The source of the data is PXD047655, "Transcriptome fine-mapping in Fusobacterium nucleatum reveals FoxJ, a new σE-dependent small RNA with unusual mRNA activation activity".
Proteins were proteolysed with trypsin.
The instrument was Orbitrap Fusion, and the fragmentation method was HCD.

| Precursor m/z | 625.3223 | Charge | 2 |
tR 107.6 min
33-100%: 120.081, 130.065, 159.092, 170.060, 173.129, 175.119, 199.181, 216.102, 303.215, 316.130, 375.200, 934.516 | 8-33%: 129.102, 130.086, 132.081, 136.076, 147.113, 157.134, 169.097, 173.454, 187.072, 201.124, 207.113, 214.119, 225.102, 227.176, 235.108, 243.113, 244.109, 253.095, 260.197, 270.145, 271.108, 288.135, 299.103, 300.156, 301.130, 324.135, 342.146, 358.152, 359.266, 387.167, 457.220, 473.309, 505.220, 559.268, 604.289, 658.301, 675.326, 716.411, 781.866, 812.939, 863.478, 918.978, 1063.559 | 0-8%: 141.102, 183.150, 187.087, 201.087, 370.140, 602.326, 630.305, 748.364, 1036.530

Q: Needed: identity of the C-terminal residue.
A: Lysine, written K.

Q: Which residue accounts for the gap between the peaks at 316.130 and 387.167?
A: Observed 71.037, residue mass 71.037, matched to alanine (A).

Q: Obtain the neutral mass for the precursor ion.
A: Subtract 1.00728 from the m/z and multiply the result by 2: 1248.630 Da.

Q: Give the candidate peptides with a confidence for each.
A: WEAFGWNVIK
Confidence: almost certain
Other possibilities: nothing close

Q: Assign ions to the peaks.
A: 147.113 -> y_1; 260.197 -> y_2; 359.266 -> y_3; 473.309 -> y_4; 716.411 -> y_6; 863.478 -> y_7; 934.516 -> y_8; 1063.559 -> y_9; 316.130 -> b_2; 387.167 -> b_3; 129.102 -> y_1-H2O; 130.086 -> y_1-NH3; 288.135 -> a_2; 358.152 -> internal-GWN; 457.220 -> internal-GWNV; 505.220 -> internal-FGWN; 120.081 -> immonium F; 159.092 -> immonium W

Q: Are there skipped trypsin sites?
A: No.